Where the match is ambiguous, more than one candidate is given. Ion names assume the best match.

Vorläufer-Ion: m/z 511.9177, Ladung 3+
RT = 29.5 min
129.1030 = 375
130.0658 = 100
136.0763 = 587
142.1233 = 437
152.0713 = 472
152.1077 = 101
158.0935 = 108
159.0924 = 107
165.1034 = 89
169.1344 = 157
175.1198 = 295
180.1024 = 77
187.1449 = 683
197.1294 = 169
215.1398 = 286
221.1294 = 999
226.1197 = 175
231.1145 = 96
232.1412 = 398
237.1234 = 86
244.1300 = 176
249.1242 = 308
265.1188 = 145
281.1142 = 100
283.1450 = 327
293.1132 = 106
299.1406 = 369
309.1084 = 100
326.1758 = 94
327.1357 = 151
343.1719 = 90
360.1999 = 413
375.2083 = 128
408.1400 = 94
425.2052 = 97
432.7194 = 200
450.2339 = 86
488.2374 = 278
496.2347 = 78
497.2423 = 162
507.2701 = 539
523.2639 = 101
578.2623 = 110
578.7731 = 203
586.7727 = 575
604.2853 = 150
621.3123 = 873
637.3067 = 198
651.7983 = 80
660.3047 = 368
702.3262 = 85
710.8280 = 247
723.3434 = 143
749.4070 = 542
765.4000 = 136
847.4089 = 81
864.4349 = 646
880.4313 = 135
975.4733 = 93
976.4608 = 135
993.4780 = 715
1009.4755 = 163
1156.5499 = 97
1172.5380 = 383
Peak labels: no assignments
Leading candidate: none found

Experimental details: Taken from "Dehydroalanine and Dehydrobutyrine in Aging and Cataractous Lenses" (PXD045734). Sample organism: Homo sapiens. Recorded for this sample: material: lens fiber cells; extract: urea-insoluble fraction. Protease used: trypsin. Fragmentation: HCD; instrument: Q Exactive.